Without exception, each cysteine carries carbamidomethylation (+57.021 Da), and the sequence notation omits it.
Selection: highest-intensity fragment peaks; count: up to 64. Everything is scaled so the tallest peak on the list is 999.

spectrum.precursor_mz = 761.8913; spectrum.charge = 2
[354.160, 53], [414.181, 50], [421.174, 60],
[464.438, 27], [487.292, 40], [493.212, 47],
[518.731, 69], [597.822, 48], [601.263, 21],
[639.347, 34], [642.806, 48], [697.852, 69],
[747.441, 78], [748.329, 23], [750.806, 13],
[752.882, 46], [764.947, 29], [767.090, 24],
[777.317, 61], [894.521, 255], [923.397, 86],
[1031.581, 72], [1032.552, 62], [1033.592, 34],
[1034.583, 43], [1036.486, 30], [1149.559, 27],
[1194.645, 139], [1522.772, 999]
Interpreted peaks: y4 = 487.292 | y6 = 747.441 | y7 = 894.521 | y8 = 1031.581 | y9 = 1194.645 | y9²⁺ = 597.822 | y11²⁺ = 697.852 | b8 = 923.397 | b9 = 1036.486 | b10 = 1149.559 | p-H2O²⁺ = 752.882 | p = 1522.772
Rank 1: GAEAYHFFILAQR 99%
Formula: C72H103N19O18; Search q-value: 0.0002; Protein match: WD repeat-containing protein 35 (Wdr35, Q8BND3); Position in protein: 1026-1038; Neutral mass: 1521.768 Da; Order taken from the database: G1-A2, E3-A4, A11-R13

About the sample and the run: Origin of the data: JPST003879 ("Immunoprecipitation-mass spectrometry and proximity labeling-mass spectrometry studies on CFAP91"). organism=Mus musculus. Sample conditions: method: nanoLC-MS/MS, timsTOF Pro. The proteins had been digested by trypsin.